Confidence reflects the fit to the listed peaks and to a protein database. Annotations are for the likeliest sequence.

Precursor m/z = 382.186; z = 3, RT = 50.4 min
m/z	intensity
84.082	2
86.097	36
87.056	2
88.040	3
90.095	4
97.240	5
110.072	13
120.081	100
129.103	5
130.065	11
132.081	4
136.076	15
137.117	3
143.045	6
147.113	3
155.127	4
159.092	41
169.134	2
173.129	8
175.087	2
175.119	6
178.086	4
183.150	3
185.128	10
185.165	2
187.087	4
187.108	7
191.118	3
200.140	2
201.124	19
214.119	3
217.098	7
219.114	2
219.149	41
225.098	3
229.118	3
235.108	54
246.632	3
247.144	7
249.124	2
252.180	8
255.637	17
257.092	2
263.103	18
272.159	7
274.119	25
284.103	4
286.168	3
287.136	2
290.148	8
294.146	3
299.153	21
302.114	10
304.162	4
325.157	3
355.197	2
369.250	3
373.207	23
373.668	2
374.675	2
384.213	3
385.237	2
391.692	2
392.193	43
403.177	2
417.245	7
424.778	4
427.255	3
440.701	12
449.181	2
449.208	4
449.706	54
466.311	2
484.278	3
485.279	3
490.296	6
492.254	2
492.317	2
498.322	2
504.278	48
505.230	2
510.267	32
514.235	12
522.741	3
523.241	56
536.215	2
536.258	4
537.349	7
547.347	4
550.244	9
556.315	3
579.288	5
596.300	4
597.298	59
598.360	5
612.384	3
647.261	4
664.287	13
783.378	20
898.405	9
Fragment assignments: {"88.040": "immonium D", "110.072": "immonium H", "120.081": "immonium F", "159.092": "immonium W", "185.128": "y1", "187.108": "y3^2+", "219.149": "a2", "225.098": "SH internal", "235.108": "FD-28 internal", "246.632": "y4-18^2+", "247.144": "b2", "255.637": "y4^2+", "263.103": "FD internal", "272.159": "y2", "274.119": "WS internal", "290.148": "y5-18^2+", "299.153": "y5^2+", "302.114": "DW internal", "355.197": "y3-18", "373.207": "y3", "392.193": "y6^2+", "440.701": "y7-18^2+", "449.181": "FDW internal", "449.706": "y7^2+", "492.254": "y4-18", "510.267": "y4", "514.235": "y8-18^2+", "523.241": "y8^2+", "536.215": "FDWS internal", "579.288": "y5-18", "597.298": "y5", "783.378": "y6", "898.405": "y7"}
Rank 1: VFDWSHTSR[Label:13C(6)15N(4)]
Estimated confidence: high, 99%
Molecular formula: C45[13C]6H71N11[15N]4O15 | Observed mass: 1143.536 Da | Residues whose order the peaks leave open: none

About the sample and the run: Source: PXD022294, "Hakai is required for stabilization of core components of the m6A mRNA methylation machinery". Origin (species): Drosophila melanogaster. Conditions of this sample: strain: S2R+; material: cells; silac mix: Hakai knockdown (heavy) vs lacZ control knockdown (light), forward. The digestion used trypsin. Fragmentation by HCD; spectra measured on Q Exactive Plus.